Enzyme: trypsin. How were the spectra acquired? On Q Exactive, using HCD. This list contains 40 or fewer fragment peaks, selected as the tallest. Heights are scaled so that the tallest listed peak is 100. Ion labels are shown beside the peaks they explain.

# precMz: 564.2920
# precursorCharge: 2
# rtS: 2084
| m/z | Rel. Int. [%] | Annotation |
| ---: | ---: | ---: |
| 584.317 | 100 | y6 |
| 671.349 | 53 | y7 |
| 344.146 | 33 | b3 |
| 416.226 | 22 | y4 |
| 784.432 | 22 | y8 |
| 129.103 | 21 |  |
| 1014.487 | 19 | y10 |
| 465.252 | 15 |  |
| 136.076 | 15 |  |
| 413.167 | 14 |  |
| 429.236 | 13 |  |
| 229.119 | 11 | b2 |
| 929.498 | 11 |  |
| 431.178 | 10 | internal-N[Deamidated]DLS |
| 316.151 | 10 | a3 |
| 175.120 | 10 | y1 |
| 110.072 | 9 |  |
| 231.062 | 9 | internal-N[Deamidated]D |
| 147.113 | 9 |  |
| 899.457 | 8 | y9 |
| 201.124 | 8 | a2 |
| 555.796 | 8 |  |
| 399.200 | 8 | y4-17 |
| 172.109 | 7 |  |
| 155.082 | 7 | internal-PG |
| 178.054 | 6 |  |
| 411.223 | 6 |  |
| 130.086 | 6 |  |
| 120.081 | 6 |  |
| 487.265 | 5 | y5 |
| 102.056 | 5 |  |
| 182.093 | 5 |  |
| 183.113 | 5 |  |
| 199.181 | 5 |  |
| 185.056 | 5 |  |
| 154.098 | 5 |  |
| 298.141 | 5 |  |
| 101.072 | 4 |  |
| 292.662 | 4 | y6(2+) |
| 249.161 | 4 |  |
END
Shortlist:
- LN[Deamidated]DLSPAPGSR (0.99)
Chemical formula: C47H78N14O18
Matched intensity: 64%
Bonds covered: 8 of 10
Precursor neutral mass: 1126.569 Da
Order not fixed by the main ion series: P8-S10